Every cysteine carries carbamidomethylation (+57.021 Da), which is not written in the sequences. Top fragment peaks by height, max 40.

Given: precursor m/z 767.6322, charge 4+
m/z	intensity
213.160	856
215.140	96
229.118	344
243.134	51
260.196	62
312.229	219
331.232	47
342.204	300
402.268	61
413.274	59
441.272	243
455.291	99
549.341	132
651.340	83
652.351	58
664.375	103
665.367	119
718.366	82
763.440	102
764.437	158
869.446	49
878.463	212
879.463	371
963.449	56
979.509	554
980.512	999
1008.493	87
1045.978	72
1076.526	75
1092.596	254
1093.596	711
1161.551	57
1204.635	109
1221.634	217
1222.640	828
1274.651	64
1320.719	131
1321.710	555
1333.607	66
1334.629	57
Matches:
#1 LEQEFTEHFTAIVQGDTLEDIYNQVK (confidence 90%)
PTMs: none
Calculated monoisotopic mass: 3066.4822 Da
Explained intensity: 21%
Protein match: Disks large homolog 1 (DLG1, Q12959)
Location: 860-885
Organism: Homo sapiens
Neutral mass: 3066.500 Da
Order taken from the database: L1-E2, Q3-A11, I12-D16, T17-L18, Y22-K26
Explained peaks: a2 at 215.140, b2 at 243.134, y5 at 651.340, y6 at 764.437, y7 at 879.463, y8 at 1008.493, y10-H2O at 1204.635, y10 at 1222.640, b11 at 1333.607

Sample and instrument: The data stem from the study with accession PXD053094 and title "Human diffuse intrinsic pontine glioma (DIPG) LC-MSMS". Source species: Homo sapiens. Conditions of this sample: material: anti-Flag immunoprecipitate from whole-cell lysate; extract: Flag affinity pull-down, SDS-PAGE gel bands. Digest: trypsin. Mass spectrometer: Q Exactive HF. Fragmentation method: HCD.